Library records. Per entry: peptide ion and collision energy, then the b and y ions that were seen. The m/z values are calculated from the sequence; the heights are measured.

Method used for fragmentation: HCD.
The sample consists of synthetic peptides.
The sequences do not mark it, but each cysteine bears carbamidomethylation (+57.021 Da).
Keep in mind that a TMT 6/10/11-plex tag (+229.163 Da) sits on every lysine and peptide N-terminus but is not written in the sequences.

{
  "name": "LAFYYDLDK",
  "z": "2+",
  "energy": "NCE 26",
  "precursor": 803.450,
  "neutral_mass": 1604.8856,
  "peaks": [[343.254, 42, "b1"], [376.276, 100, "y1"], [414.291, 33, "b2"], [491.303, 8, "y2"], [561.360, 25, "b3"], [604.387, 50, "y3"], [719.414, 17, "y4"], [724.423, 17, "b4"], [882.477, 17, "y5"], [887.486, 8, "b5"], [1002.513, 33, "b6"], [1045.540, 17, "y6"], [1192.609, 17, "y7"], [1230.624, 33, "b8"], [1263.646, 17, "y8"]]
}

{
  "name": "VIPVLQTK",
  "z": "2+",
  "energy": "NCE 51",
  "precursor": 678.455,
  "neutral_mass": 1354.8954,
  "peaks": [[329.239, 100, "b1"], [376.276, 54, "y1"], [442.323, 25, "b2"], [477.323, 16, "y2"], [539.375, 4, "b3"], [605.382, 7, "y3"], [638.444, 3, "b4"], [718.466, 4, "y4"]]
}

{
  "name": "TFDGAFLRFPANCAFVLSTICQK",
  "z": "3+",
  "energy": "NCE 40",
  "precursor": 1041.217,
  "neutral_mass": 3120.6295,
  "peaks": [[331.218, 38, "b1"], [376.276, 100, "y1"], [504.334, 32, "y2"], [569.316, 27, "b8^2"], [593.313, 96, "b3"], [650.335, 16, "b4"], [664.365, 78, "y3"], [721.372, 43, "b5"], [777.449, 25, "y4"], [783.917, 12, "b12^2"], [863.932, 35, "b13^2"], [868.440, 53, "b6"], [878.497, 21, "y5"], [899.451, 51, "b14^2"], [965.529, 58, "y6"], [972.985, 76, "b15^2"], [981.524, 33, "b7"], [1022.519, 36, "b16^2"], [1078.613, 44, "y7"], [1079.061, 11, "b17^2"], [1122.577, 18, "b18^2"], [1137.625, 14, "b8"], [1265.169, 14, "y20^2"]]
}

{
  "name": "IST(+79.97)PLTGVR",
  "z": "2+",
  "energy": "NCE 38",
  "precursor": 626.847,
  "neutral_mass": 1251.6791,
  "peaks": [[175.119, 31, "y1"], [274.187, 2, "y2"], [331.209, 11, "y3"], [343.254, 30, "b1"], [430.286, 8, "b2"], [432.257, 12, "y4"], [545.341, 2, "y5"], [611.300, 4, "b3"], [642.393, 100, "y6"], [821.437, 2, "b5"]]
}

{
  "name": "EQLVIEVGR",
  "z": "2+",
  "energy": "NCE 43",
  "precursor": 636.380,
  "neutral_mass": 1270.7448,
  "peaks": [[175.119, 68, "y1"], [232.140, 19, "y2"], [331.209, 90, "y3"], [359.213, 52, "b1"], [460.251, 13, "y4"], [487.271, 86, "b2"], [573.336, 16, "y5"], [600.355, 100, "b3"], [672.404, 13, "y6"], [699.424, 81, "b4"], [785.488, 10, "y7"], [812.508, 23, "b5"], [913.547, 15, "y8"], [941.551, 15, "b6"]]
}

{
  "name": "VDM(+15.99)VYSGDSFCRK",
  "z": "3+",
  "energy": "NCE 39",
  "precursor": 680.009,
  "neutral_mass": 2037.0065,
  "peaks": [[266.692, 3, "y2^2"], [329.239, 19, "b1"], [346.707, 3, "y3^2"], [376.276, 25, "y1"], [420.242, 6, "y4^2"], [444.266, 44, "b2"], [463.758, 100, "y5^2"], [521.271, 2, "y6^2"], [532.377, 2, "y2"], [549.782, 11, "y7^2"], [591.301, 8, "b3"], [593.298, 6, "y8^2"], [674.829, 8, "y9^2"], [690.369, 6, "b4"], [724.364, 9, "y10^2"], [853.433, 2, "b5"], [926.508, 6, "y5"], [1098.556, 2, "y7"], [1112.513, 2, "b8"], [1185.588, 4, "y8"], [1348.652, 4, "y9"]]
}

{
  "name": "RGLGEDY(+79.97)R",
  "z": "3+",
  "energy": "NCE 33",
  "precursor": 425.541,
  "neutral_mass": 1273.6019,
  "peaks": [[175.119, 12, "y1"], [193.639, 4, "b1^2"], [222.150, 5, "b2^2"], [278.692, 3, "b3^2"], [307.203, 4, "b4^2"], [371.724, 11, "b5^2"], [418.149, 57, "y2"], [429.238, 100, "b6^2"], [533.176, 16, "y3"], [550.752, 10, "b7^2"], [662.218, 3, "y4"], [719.240, 11, "y5"], [832.324, 2, "y6"], [889.345, 2, "y7"]]
}

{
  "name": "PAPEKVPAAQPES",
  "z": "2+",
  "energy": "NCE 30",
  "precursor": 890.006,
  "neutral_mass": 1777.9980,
  "peaks": [[235.092, 3, "y2"], [332.145, 42, "y3"], [398.260, 28, "b2"], [460.204, 3, "y4"], [540.845, 23, "b6^2"], [589.371, 3, "b7^2"], [624.355, 5, "b4"], [624.889, 19, "b8^2"], [660.408, 27, "b9^2"], [699.331, 11, "y7"], [724.437, 100, "b10^2"], [772.964, 1, "b11^2"], [837.485, 13, "b12^2"], [981.613, 4, "b5"], [1080.682, 10, "b6"], [1155.657, 1, "y9"], [1248.772, 1, "b8"], [1319.809, 2, "b9"], [1381.752, 2, "y11"], [1447.867, 2, "b10"]]
}

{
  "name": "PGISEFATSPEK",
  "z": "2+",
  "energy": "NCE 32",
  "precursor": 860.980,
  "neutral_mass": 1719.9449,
  "peaks": [[376.276, 5, "y1"], [384.244, 2, "b2"], [497.328, 3, "b3"], [584.361, 1, "b4"], [602.371, 7, "y3"], [689.403, 3, "y4"], [713.403, 3, "b5"], [790.451, 2, "y5"], [860.472, 2, "b6"], [861.488, 100, "y6"], [931.509, 2, "b7"], [1008.556, 2, "y7"], [1032.556, 2, "b8"], [1119.588, 2, "b9"], [1224.631, 2, "y9"], [1345.684, 1, "b11"]]
}